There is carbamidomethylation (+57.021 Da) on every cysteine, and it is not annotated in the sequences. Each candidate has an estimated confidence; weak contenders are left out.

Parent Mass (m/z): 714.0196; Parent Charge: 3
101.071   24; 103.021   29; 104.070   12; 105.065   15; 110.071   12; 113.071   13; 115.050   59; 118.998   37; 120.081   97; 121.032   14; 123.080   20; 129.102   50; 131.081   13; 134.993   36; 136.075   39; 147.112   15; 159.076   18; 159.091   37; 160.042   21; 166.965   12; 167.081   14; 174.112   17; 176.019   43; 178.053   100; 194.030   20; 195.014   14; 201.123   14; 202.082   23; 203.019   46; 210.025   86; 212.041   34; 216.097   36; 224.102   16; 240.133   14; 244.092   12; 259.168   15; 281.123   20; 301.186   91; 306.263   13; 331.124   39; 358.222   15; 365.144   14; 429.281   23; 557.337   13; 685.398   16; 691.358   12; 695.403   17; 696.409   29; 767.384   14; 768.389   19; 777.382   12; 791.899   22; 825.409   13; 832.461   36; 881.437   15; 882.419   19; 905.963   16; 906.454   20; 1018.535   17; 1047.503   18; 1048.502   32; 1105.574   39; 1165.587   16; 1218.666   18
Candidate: (carb)-ASQDINSYLSWFQQKPGK
How sure: medium, 75%
Neutral mass: 2139.037 Da
Fragment assignments: imm. Q = 101.071, b1+ = 115.050, imm. F = 120.081, y1-H2O+ = 129.102, imm. Y = 136.075, y1+ = 147.112, imm. W = 159.091, b2+ = 202.082, y3+ = 301.186, int. SQD = 331.124, int. NSY = 365.144, y4+ = 429.281, y5+ = 557.337, y6+ = 685.398, y11++ = 691.358, y13++ = 791.899, y7+ = 832.461, y15++ = 905.963, y8+ = 1018.535, y9+ = 1105.574, y10+ = 1218.666

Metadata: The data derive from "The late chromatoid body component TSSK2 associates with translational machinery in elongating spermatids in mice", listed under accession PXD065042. Source organism: Mus musculus. Sample conditions: strain: C57BL/6; material: testis lysate; treatment: anti-TSSK2 immunoprecipitation; extract: co-immunoprecipitation on Protein G beads. Protease: trypsin. Fragment spectra were generated by HCD and measured on Q Exactive HF.